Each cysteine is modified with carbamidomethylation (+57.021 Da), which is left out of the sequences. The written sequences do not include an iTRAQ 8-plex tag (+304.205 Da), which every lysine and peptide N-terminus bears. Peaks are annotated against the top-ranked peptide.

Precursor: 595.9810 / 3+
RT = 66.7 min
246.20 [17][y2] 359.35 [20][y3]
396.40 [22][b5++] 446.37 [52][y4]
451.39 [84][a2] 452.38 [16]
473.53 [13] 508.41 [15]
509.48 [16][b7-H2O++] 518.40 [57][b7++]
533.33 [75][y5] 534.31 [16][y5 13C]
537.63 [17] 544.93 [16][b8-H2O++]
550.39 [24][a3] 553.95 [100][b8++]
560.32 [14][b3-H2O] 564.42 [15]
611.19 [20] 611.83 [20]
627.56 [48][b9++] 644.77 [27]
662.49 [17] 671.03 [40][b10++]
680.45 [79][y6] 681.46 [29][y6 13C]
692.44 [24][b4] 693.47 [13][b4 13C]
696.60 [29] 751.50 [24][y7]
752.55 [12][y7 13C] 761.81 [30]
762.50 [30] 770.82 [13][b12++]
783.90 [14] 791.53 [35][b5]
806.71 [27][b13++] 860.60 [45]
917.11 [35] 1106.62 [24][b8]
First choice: SSVNVDEAFSSLAR
Match confidence: 99%
Chemical formula: C69[13C]7H124N21[15N]O27 | Calculated monoisotopic mass: 1784.9211 Da | Mass error: +0.0 ppm | Bond coverage: 9 of 13 | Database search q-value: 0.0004

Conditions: Sample origin: Rattus rattus. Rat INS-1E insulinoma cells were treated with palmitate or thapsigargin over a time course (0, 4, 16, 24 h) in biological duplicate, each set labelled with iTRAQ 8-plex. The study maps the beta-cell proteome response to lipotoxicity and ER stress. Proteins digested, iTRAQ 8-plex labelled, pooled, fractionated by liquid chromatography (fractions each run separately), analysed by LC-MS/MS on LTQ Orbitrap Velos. Sample conditions: material: INS-1E insulinoma cells; strain: INS-1E. Digestion was done with trypsin. The instrument was LTQ Orbitrap Velos, and the fragmentation method was CID. The fragment scans are low resolution (about ±0.5 m/z).